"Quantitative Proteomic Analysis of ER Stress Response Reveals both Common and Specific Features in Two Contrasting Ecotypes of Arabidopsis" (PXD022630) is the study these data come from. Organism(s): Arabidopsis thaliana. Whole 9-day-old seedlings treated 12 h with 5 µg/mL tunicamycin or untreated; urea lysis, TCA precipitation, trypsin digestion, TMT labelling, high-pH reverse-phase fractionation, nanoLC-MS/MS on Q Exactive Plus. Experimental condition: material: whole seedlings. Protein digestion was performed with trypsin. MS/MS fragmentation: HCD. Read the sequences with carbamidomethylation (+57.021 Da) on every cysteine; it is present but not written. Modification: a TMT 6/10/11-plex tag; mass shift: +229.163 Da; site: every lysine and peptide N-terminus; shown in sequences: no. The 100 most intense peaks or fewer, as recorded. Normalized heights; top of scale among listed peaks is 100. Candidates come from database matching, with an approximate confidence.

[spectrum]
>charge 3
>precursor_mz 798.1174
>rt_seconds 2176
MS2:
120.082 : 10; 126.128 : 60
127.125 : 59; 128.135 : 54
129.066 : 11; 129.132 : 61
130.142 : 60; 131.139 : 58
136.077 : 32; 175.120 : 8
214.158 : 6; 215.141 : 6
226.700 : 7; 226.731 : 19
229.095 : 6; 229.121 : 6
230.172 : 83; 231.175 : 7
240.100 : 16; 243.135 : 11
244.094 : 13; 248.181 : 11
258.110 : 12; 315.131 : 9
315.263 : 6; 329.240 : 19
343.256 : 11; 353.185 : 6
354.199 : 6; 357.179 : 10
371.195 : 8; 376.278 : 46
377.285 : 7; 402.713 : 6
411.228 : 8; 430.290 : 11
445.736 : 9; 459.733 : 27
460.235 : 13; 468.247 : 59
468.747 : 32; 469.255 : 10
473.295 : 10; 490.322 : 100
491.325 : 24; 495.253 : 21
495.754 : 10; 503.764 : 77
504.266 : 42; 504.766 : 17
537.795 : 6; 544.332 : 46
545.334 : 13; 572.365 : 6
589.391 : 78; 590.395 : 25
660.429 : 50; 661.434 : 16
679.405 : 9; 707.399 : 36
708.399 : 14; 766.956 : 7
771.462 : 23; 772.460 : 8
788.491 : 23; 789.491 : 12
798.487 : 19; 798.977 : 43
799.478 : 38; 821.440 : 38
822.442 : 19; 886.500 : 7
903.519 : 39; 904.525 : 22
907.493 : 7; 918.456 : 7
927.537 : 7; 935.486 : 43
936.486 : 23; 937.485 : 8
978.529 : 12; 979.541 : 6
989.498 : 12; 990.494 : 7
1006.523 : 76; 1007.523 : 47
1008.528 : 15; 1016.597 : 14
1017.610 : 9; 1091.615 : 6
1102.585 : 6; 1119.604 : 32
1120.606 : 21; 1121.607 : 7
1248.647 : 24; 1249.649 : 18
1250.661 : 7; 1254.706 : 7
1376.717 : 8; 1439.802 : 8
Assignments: 490.322: y2; 230.172: tag ion; 589.391: y3; 1006.523: b7; 129.132: reporter; 130.142: reporter; 126.128: reporter; 127.125: reporter; 131.139: reporter; 128.135: reporter; 660.429: y4; 1007.523: b7 13C; 376.278: y1; 544.332: b3; 935.486: b6; 903.519: y6; 821.440: b5; 707.399: b4; 136.077: imm. Y; 1119.604: b8; 590.395: y3 13C; 491.325: y2 13C; 1248.647: b9; 788.491: y5; 936.486: b6 13C; 771.462: y5-NH3; 904.525: y6 13C; 1120.606: b8 13C; 329.240: b1; 822.442: b5 13C; 1249.649: b9 13C; 661.434: y4 13C; 240.100: int EQ-H2O; 1008.528: b7 13C2; 1016.597: y7; 708.399: b4 13C; 545.334: b3 13C; 244.094: int DQ; 989.498: b7-NH3; 789.491: y5 13C; 258.110: int EQ; 978.529: a7; 243.135: int LE; 430.290: b2; 473.295: y2-NH3; 357.179: int QLD; 315.131: int DQA; 1017.610: y7 13C; 679.405: a4; 772.460: y5-NH3 13C; 937.485: b6 13C2; 1439.802: y11-H2O; 1376.717: b10; 371.195: int LEQ; 1121.607: b8 13C2; 990.494: b7-NH3 13C; 377.285: y1 13C; 1250.661: b9 13C2; 231.175: tag ion 13C; 918.456: b6-NH3; 907.493: a6; 1102.585: b8-NH3; 979.541: a7 13C; 229.095: int NN; 215.141: int LE-CO; 353.185: int LEQ-H2O; 572.365: y3-NH3; 229.121: int LD; 1091.615: a8
First choice: VTNYNNALEQLDQAVNK (confidence 99%)
Modified residues: only the fixed ones | Mass error: +21.0 ppm | Explained intensity: 75% | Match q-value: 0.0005 | Peptide ends: one end was not made by the enzyme | Order taken from the database: none